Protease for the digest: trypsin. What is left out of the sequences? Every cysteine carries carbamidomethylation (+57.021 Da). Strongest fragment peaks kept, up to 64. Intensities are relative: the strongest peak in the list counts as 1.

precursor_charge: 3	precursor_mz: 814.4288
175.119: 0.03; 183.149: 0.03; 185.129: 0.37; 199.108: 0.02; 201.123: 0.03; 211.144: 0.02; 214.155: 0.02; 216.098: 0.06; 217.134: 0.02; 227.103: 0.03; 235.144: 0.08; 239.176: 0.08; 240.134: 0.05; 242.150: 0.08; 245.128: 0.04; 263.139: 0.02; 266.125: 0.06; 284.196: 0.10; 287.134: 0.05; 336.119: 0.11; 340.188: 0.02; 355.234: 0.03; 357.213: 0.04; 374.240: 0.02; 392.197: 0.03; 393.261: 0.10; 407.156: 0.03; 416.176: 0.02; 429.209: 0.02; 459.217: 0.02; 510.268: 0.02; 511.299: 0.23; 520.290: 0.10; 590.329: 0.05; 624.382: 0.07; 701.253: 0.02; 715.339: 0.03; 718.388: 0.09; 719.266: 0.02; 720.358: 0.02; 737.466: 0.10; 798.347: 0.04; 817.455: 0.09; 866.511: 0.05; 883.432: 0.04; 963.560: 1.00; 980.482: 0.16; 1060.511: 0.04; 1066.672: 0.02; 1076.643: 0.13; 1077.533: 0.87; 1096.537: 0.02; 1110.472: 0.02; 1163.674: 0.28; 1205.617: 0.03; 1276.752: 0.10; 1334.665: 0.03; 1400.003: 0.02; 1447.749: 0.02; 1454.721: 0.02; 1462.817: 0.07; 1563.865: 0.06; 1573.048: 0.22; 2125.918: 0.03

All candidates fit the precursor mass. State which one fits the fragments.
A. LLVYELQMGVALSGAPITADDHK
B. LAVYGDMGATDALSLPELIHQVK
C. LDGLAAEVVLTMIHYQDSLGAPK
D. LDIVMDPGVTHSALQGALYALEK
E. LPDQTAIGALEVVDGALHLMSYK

Answer B: LAVYGDMGATDALSLPELIHQVK. Matched b and y ions: 0 for A, 13 for B, 0 for C, 0 for D and 3 for E.

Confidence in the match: 99%
Peak identities:
  963.560 y8
  185.129 b2
  1163.674 y10
  511.299 y4
  1076.643 y9
  336.119 int YGD
  284.196 b3
  737.466 y6
  1276.752 y11
  718.388 int PELIHQ
  235.144 int VY-CO
  1462.817 y13
  624.382 y5
  266.125 int HQ
  1563.865 y14
  590.329 int PELIH
  866.511 y7
  357.213 y3-NH3
  227.103 int PE
  201.123 int LS
  183.149 int LP-CO
  340.188 int LPE
  263.139 int VY
  211.144 int LP
  374.240 y3
  199.108 int PE-CO